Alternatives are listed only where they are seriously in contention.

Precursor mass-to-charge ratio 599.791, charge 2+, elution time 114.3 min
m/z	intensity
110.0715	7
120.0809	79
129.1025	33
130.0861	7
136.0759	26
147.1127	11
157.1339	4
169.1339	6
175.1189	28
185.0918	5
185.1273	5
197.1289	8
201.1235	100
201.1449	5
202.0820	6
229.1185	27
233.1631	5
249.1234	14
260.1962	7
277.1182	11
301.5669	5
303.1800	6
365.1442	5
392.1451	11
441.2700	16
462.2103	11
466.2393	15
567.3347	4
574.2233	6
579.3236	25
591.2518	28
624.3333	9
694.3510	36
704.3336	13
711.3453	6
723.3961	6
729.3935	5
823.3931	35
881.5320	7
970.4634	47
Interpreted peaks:
m/z 175.1189: y1 +R
m/z 303.1800: y2 +Q
m/z 466.2393: y3 +Y
m/z 579.3236: y4 +I
m/z 694.3510: y5 +D
m/z 823.3931: y6 +E
m/z 970.4634: y7 +F
m/z 229.1185: b2 +DI
m/z 201.1235: a2
m/z 249.1234: internal FE-CO
m/z 277.1182: internal FE
m/z 392.1451: internal FED
m/z 120.0809: immonium F
m/z 136.0759: immonium Y
Candidate peptides:
1. DIFEDIYQR, confident
Chemical formula: C54H79N13O18
Share of listed intensity explained: 67%
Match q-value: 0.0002
Residues the ladder does not order: D1-I2

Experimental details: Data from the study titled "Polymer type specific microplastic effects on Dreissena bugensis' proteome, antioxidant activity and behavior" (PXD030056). organism=Dreissena rostriformis bugensis. The sample: material: digestive gland. Proteolytic enzyme: trypsin. The instrument was Q Exactive HF-X.